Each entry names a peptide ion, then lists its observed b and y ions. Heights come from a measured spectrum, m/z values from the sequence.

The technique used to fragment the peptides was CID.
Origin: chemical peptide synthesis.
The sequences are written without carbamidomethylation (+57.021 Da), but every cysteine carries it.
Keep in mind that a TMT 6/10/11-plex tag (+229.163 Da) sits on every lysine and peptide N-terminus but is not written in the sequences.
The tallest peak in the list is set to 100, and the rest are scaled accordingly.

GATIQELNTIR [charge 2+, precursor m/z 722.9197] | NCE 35
287.192   11 "b1"
288.203   6 "y2"
358.229   17 "b2"
389.251   7 "y3"
459.276   32 "b3"
503.294   11 "y4"
544.309   9 "y9^2"
572.361   40 "b4"
616.378   90 "y5"
745.420   14 "y6"
829.462   100 "b6"
873.479   36 "y7"
942.546   43 "b7"
986.563   27 "y8"
1056.589   24 "b8"
1087.611   33 "y9"
1157.636   19 "b9"
1158.648   19 "y10"
1270.720   22 "b10"

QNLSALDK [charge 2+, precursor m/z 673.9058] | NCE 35
358.229   17 "b1"
376.276   100 "y1"
472.272   23 "b2"
491.303   14 "y2"
585.356   26 "b3"
604.387   13 "y3"
743.425   14 "b5"
762.456   34 "y5"
856.509   14 "b6"
875.540   14 "y6"
971.536   91 "b7"
989.583   33 "y7"

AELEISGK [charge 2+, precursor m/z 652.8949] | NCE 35
301.207   24 "b1"
376.276   11 "y1"
430.250   77 "b2"
433.297   36 "y2"
502.795   2 "y7^2"
520.329   88 "y3"
543.334   41 "b3"
633.413   75 "y4"
672.377   100 "b4"
762.456   52 "y5"
785.461   51 "b5"
872.493   25 "b6"
875.540   61 "y6"
929.514   7 "b7"
1004.583   29 "y7"

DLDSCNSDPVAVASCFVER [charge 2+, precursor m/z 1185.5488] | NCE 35
345.197   2 "b1"
458.281   2 "b2"
550.298   1 "y4"
573.308   21 "b3"
660.340   2 "b4"
710.329   2 "y5"
797.361   5 "y6"
820.371   2 "b5"
868.398   14 "y7"
934.414   5 "b6"
967.467   7 "y8"
1021.446   5 "b7"
1038.504   11 "y9"
1136.473   89 "b8"
1137.572   30 "y10"
1233.526   1 "b9"
1234.625   100 "y11"
1332.594   7 "b10"
1349.652   4 "y12"
1403.631   6 "b11"
1436.684   3 "y13"
1502.699   7 "b12"
1550.727   2 "y14"
1573.737   3 "b13"
1710.757   1 "y15"
1797.789   14 "y16"
1912.816   2 "y17"

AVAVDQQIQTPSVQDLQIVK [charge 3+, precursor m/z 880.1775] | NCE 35
301.207   5 "b1"
358.747   4 "y4^2"
376.276   100 "y1"
400.276   7 "b2"
415.289   2 "y5^2"
471.313   39 "b3"
472.803   7 "y6^2"
475.344   68 "y2"
536.832   7 "y7^2"
570.381   26 "b4"
586.366   9 "y8^2"
588.428   39 "y3"
629.882   7 "y9^2"
678.408   100 "y10^2"
685.408   21 "b5"
716.487   46 "y4"
728.932   60 "y11^2"
792.962   25 "y12^2"
813.467   16 "b6"
829.571   26 "y5"
849.504   32 "y13^2"
913.533   5 "y14^2"
941.525   39 "b7"
944.598   28 "y6"
977.562   4 "y15^2"
1035.076   5 "y16^2"
1054.609   79 "b8"
1072.656   46 "y7"
1084.610   12 "y17^2"
1169.663   12 "y19^2"
1171.725   7 "y8"
1182.668   56 "b9"
1258.757   11 "y9"
1283.716   75 "b10"
1355.810   68 "y10"
1456.857   11 "y11"
1566.869   11 "b13"
1584.916   7 "y12"

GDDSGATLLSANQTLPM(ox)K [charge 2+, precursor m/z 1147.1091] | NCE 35
376.276   25 "y1"
402.219   17 "b2"
517.246   67 "b3"
620.364   100 "y3"
661.299   8 "b5"
732.336   17 "b6"
733.448   17 "y4"
833.384   25 "b7"
834.496   17 "y5"
946.468   42 "b8"
1059.552   83 "b9"
1076.597   17 "y7"
1217.621   17 "b11"
1234.666   42 "y9"
1331.664   17 "b12"
1347.750   17 "y10"
1459.723   17 "b13"
1460.834   25 "y11"
1560.770   25 "b14"
1561.882   25 "y12"
1673.854   92 "b15"
1776.973   25 "y15"

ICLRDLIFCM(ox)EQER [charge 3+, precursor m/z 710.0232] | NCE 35
444.252   100 "b5^2"
630.870   33 "b8^2"
848.925   67 "b11^2"
977.475   67 "b13^2"

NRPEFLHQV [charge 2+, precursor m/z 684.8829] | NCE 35
246.145   3 "y2"
248.648   4 "y4^2"
344.213   2 "b1"
363.708   3 "b4^2"
383.204   11 "y3"
437.243   2 "b5^2"
493.785   7 "b6^2"
496.288   3 "y4"
500.314   10 "b2"
513.280   1 "y8^2"
562.314   91 "b7^2"
597.367   5 "b3"
626.343   100 "b8^2"
643.356   10 "y5"
726.410   14 "b4"
772.399   2 "y6"
869.452   9 "y7"
873.478   7 "b5"
986.562   25 "b6"
1025.553   2 "y8"
1123.621   22 "b7"